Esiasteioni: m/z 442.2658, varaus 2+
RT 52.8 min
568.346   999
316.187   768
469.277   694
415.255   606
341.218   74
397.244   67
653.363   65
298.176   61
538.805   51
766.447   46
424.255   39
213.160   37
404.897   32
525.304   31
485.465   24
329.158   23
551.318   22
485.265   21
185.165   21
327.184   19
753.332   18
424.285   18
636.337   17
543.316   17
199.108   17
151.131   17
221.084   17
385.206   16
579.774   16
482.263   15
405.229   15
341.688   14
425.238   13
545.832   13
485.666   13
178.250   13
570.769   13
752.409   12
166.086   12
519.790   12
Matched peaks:
ion	m/z
y3	316.187
y4	415.255
y6	543.316
b2	213.160
b3	341.218
b5	469.277
b6	568.346
b8	766.447
y3-H2O	298.176
y4-H2O	397.244
y6-H2O	525.304
y7-H2O	653.363
b6-NH3	551.318
a2	185.165
internal PT	199.108
Leading candidate: VLQGAVPTV [almost certain, 99%]
PTMs: none
Chemical formula: C40H70N10O12
Theoretical neutral mass: 882.5175 Da
Error: -0.5 ppm
Protein's organism: Homo sapiens
Measured neutral mass: 882.517 Da

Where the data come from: Material from Homo sapiens was analysed. Sample details: material: CD34-enriched hematopoietic progenitor cells from mobilized blood; clinical group: benign (no hematological malignancy); extract: HLA class I peptides (W6/32 immunoaffinity); method: nano-LC-MS/MS, Orbitrap Fusion Lumos, CID, positive. Digestion protocol: none (no protease). Note that fragmentation was by CID.